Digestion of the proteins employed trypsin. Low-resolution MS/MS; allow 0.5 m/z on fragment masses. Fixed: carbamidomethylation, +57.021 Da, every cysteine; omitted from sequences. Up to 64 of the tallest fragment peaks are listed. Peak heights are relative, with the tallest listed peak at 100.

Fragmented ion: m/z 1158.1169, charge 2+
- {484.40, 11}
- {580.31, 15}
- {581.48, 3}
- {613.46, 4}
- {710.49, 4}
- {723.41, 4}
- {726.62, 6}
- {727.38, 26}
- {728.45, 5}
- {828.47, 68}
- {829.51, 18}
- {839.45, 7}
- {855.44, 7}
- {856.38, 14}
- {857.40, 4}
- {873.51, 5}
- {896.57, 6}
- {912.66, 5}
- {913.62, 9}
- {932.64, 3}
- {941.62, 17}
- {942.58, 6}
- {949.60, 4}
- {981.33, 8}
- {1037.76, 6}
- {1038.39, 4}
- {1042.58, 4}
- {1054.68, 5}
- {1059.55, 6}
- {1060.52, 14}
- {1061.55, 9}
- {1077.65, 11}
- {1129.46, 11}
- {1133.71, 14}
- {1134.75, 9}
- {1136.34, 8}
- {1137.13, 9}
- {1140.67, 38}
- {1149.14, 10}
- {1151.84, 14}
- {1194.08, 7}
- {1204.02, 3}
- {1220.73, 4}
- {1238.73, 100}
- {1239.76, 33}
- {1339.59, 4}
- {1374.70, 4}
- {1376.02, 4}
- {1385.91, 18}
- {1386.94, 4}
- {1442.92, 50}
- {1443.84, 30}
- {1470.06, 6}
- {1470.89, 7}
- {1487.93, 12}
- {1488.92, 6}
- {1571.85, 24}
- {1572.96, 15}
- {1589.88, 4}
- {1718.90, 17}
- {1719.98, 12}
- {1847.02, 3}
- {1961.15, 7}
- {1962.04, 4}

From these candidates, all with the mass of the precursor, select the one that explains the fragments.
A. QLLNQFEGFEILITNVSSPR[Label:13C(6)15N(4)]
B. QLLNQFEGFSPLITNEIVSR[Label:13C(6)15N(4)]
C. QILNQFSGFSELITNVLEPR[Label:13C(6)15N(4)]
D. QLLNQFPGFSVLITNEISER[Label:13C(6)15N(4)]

The answer is B. Totals of matched b and y ions: 11 for A, 20 for B, 7 for C and 6 for D.

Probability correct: 99%
Explained peaks: 484.40 [y4], 580.31 [b5-NH3], 581.48 [b5-NH3 iso1], 613.46 [y5], 710.49 [y6-NH3], 726.62 [b6-H2O], 727.38 [y6 or b6-NH3], 828.47 [y7], 829.51 [y7 iso1], 855.44 [b7-H2O], 856.38 [b7-NH3], 857.40 [b7-NH3 iso1], 873.51 [b7], 912.66 [b8-H2O], 913.62 [b8-NH3], 941.62 [y8], 942.58 [y8 iso1], 981.33 [y17^2+], 1054.68 [y9], 1059.55 [b9-H2O], 1060.52 [b9-NH3], 1061.55 [b9-NH3 iso1], 1077.65 [b9], 1133.71 [y10-H2O], 1134.75 [y10-H2O iso1], 1149.14 [prec-H2O^2+], 1151.84 [y10], 1220.73 [y11-H2O], 1238.73 [y11], 1239.76 [y11 iso1], 1374.70 [b12], 1385.91 [y12], 1386.94 [y12 iso1], 1442.92 [y13], 1443.84 [y13 iso1], 1470.06 [b13-H2O], 1470.89 [b13-NH3], 1487.93 [b13], 1488.92 [b13 iso1], 1571.85 [y14 or b14-NH3], 1718.90 [y15], 1719.98 [y15 iso1], 1847.02 [y16], 1961.15 [y17], 1962.04 [y17 iso1]